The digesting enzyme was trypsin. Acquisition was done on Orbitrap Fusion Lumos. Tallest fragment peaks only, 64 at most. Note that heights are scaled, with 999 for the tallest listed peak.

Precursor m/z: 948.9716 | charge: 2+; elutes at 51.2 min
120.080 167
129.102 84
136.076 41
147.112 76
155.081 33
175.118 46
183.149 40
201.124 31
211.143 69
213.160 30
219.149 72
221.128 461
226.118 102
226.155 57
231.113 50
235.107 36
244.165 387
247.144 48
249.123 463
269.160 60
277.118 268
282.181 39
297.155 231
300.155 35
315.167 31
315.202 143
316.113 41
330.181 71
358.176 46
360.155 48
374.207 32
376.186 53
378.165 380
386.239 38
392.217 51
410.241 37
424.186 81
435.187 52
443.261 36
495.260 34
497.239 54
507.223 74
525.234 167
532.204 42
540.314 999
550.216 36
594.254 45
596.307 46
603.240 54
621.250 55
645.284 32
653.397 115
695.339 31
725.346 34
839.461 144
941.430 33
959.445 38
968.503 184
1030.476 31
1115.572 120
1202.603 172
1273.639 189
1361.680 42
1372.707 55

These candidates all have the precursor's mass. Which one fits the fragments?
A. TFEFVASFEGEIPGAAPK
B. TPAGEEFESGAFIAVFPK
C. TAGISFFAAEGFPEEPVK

A = TFEFVASFEGEIPGAAPK. The b and y ions that match come to 17 for A, 2 for B and 1 for C.

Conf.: 99%
Explained peaks:
| m/z | ion |
|---|---|
| 540.314 | y6 |
| 249.123 | b2 |
| 221.128 | a2 |
| 244.165 | y2 |
| 378.165 | b3 |
| 277.118 | internal FE |
| 297.155 | internal PGAA |
| 1273.639 | y13 |
| 968.503 | y10 |
| 1202.603 | y12 |
| 120.080 | F immonium |
| 525.234 | b4 |
| 839.461 | y9 |
| 315.202 | y3 |
| 1115.572 | y11 |
| 653.397 | y7 |
| 226.118 | internal PGA |
| 129.102 | y1-H2O |
| 424.186 | internal FEF |
| 147.112 | y1 |
| 507.223 | b4-H2O |
| 219.149 | internal FV-CO |
| 211.143 | internal IP |
| 226.155 | y2-H2O |
| 1372.707 | y14 |
| 497.239 | a4 |
| 376.186 | internal EFV |
| 435.187 | internal ASFE |
| 231.113 | b2-H2O |
| 360.155 | b3-H2O |
| 247.144 | internal FV |
| 358.176 | internal EFV-H2O |
| 316.113 | internal EGE |
| 183.149 | internal IP-CO |
| 386.239 | y4 |
| 235.107 | internal SF |
| 443.261 | y5 |
| 300.155 | internal GEI |
| 155.081 | internal PG |
| 695.339 | b6 |